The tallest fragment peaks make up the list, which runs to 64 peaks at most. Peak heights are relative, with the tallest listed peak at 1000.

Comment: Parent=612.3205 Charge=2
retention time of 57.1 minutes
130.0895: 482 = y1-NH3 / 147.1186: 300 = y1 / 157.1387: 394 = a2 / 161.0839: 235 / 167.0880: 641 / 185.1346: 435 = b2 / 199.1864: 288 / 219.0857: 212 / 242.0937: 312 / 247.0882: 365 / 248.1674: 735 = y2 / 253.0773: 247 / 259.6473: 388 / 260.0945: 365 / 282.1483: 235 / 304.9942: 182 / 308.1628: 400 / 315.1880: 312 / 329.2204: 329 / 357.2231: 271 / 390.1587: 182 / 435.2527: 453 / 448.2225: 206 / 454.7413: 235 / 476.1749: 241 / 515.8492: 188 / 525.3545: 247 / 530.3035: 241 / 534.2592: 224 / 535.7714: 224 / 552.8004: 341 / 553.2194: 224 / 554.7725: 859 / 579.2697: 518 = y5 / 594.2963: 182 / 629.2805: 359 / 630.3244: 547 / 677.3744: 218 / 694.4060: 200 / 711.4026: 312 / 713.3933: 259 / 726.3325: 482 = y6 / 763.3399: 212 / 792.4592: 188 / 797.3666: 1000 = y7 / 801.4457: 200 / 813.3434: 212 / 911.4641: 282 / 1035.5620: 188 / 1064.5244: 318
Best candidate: IAELAFSDETK
Probability: 99%
Precursor mass error: +15.0 ppm; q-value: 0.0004; Measured neutral mass: 1222.626 Da; Residues whose order the peaks leave open: I1-A2, E3-L4, S7-E9

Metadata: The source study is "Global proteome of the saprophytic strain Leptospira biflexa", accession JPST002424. The protease here was trypsin. Instrument = Q Exactive.